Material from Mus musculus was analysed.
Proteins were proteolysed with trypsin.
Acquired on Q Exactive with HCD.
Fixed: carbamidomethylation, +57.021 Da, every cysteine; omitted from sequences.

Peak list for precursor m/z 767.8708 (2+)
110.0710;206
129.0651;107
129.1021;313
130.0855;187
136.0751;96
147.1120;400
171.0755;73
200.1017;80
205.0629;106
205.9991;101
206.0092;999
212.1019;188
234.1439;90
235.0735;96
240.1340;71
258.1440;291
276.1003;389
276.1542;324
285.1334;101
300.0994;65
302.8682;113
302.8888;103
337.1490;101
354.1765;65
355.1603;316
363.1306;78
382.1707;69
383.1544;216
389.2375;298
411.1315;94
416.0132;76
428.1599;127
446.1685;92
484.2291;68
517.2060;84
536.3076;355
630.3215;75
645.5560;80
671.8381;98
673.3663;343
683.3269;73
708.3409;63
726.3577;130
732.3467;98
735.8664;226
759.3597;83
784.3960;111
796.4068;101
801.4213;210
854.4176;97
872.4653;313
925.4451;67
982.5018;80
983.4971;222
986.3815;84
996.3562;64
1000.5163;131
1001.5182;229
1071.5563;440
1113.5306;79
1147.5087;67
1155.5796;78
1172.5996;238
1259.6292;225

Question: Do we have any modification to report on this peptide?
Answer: Yes, as follows: oxidation on M3.

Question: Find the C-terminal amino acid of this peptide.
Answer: Residue: lysine (K).

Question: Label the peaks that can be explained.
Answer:
  147.1120 y1 +K
  276.1542 y2 +E
  389.2375 y3 +L
  536.3076 y4 +F
  673.3663 y5 +H
  801.4213 y6 +Q
  872.4653 y7 +A
  1000.5163 y8 +Q
  1071.5563 y9 +A
  1172.5996 y10 +T
  1259.6292 y11 +S
  630.3215 y11^2+
  732.3467 y13^2+ +GM[Oxidation]
  129.0651 b2 +AG
  276.1003 b3 +M[Oxidation]
  363.1306 b4 +S
  129.1021 y1-18
  130.0855 y1-17
  258.1440 y2-18
  784.3960 y6-17
  982.5018 y8-18
  983.4971 y8-17
  1155.5796 y10-17
  212.1019 b3-64
  446.1685 b5-18
  517.2060 b6-18
  735.8664 precursor-64^2+
  759.3597 precursor-17^2+
  200.1017 int(AQ)
  205.0629 int(GM[Oxidation])
  235.0735 int(M[Oxidation]S)
  285.1334 int(HF)
  484.2291 int(AQHF)
  110.0710 immonium H

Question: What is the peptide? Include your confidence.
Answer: AGM[Oxidation]STAQAQHFLEK, probability 99%

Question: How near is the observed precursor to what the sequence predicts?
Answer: Error in ppm: +1.6 (calculated m/z 767.8696).

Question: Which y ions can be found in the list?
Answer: y1, y2, y3, y4, y5, y6, y7, y8, y9, y10, y11 and y13.

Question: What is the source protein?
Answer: Glutathione S-transferase kappa 1 (Gstk1, Q9DCM2), residues 145 to 158.

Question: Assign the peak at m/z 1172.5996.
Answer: Peak at m/z 1172.5996, assigned y10: the last 10 residues (TAQAQHFLEK), charge 1+.